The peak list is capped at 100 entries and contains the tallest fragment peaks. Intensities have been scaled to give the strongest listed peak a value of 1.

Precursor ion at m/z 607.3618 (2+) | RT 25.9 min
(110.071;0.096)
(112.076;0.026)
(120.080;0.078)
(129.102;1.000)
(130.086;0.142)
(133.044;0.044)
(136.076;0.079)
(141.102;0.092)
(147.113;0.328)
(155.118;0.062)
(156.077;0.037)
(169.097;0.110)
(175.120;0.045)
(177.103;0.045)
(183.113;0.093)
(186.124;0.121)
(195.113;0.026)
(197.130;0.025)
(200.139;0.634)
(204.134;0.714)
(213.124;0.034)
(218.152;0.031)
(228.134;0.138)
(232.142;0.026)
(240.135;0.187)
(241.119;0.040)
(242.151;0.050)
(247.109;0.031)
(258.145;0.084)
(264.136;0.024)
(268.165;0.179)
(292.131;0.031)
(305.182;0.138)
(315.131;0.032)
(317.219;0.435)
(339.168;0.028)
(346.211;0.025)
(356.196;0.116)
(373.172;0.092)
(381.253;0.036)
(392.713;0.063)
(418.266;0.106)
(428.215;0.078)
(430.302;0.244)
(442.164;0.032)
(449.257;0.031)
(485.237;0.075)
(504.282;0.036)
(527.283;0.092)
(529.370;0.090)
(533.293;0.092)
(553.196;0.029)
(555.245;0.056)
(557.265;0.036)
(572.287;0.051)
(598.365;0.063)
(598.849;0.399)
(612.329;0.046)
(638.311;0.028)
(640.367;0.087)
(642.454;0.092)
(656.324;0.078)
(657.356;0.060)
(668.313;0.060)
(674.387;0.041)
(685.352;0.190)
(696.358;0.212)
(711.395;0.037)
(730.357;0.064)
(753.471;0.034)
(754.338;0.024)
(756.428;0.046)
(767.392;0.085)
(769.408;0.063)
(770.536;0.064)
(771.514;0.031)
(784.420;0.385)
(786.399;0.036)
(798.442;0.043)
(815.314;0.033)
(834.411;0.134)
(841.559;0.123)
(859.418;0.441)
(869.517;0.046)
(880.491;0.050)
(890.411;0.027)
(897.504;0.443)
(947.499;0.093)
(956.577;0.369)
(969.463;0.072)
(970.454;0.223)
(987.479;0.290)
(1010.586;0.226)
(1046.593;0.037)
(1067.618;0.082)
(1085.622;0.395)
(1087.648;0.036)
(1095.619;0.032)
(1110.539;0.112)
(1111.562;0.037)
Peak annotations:
147.113 → y1
204.134 → y2
317.219 → y3
430.302 → y4
529.370 → y5
642.454 → y6
956.577 → y9
1085.622 → y10
258.145 → b2
373.172 → b3
685.352 → b6
784.420 → b7
392.713 → b7²⁺
897.504 → b8
449.257 → b8²⁺
1010.586 → b9
1067.618 → b10
129.102 → y1-H2O
130.086 → y1-NH3
186.124 → y2-H2O
240.135 → b2-H2O
241.119 → b2-NH3
555.245 → b5-NH3
767.392 → b7-NH3
657.356 → a6
756.428 → a7
598.849 → prec-NH3²⁺
242.151 → int. QL
315.131 → int. DAQ
428.215 → int. DAQL
Peptide: KEDAQLVILGK
Estimated probability: 99%
Molecular formula: C54H96N14O17
Precursor mass error: +1.0 ppm
Matched intensity: 54%
Bond coverage: 9 of 10
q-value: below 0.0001
Observed mass: 1212.709 Da
Order not fixed by the main ion series: A4-Q5

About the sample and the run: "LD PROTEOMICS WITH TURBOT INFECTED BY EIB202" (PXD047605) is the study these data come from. The sample is from Scophthalmus maximus. Experimental condition: material: liver lipid droplets; time: 48 hours post-injection; treatment: PBS injection (control). The digest was prepared with trypsin. The fragmentation method was HCD, and the measurements were made on Q Exactive HF.